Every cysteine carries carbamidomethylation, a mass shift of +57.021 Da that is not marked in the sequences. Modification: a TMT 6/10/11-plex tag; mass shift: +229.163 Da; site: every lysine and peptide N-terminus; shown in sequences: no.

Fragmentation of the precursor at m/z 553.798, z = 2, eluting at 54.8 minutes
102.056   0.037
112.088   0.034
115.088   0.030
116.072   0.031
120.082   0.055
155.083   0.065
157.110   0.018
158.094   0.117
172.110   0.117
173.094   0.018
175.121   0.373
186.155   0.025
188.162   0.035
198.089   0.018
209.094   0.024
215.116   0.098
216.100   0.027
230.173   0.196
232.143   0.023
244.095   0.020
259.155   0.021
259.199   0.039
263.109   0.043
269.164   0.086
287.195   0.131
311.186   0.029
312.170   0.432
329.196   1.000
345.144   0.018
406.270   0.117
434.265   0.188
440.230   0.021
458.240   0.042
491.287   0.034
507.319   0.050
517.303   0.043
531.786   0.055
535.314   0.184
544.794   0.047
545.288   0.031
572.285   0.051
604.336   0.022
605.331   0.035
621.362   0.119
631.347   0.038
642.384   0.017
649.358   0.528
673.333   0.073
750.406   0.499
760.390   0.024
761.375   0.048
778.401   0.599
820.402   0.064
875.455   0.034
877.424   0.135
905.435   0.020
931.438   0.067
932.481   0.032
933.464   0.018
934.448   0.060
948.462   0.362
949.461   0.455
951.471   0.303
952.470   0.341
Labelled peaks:
- y1 +R, 175.121
- y2 +G, 232.143
- y3 +P, 329.196
- y4 +E, 458.240
- y5 +N, 572.285
- y6 +T, 673.333
- y7 +F, 820.402
- b1 +G, 287.195
- b2 +F, 434.265
- b3 +T, 535.314
- b4 +N, 649.358
- b5 +E, 778.401
- b6 +P, 875.455
- b7 +G, 932.481
- y1-H2O, 157.110
- y1-NH3, 158.094
- y2-NH3, 215.116
- y3-H2O, 311.186
- y3-NH3, 312.170
- y4-H2O, 440.230
- b3-H2O, 517.303
- b4-H2O, 631.347
- b5-H2O, 760.390
- b5-NH3, 761.375
- a1, 259.199
- a2, 406.270
- a3, 507.319
- a4, 621.362
- a5, 750.406
- precursor-H2O^2+, 544.794
- precursor-NH3^2+, 545.288
- internal PG, 155.083
- internal TN-H2O, 198.089
- internal TN, 216.100
- internal NE, 244.095
- internal TNE, 345.144
- immonium E, 102.056
- immonium R-NH3, 112.088
- immonium F, 120.082
- cleaved tag, 230.173
Proposed peptides:
- GFTNEPGR, probability 0.99
Mods: only the fixed ones
Formula: C45[13C]4H76N13[15N]O15
Calculated mass: 1105.5719 Da
Intensity explained: 70%
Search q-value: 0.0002
Precursor neutral mass: 1105.581 Da
Residues the ladder does not order: none

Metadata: Sample from Desulfitobacterium hafniense DCB-2. Experimental condition: strain: DCB-2; material: cells; extract: OFF-Gel peptide fraction; fraction: 02. The peptides result from digestion with trypsin. The fragmentation method was HCD, and the measurements were made on Orbitrap Fusion Lumos.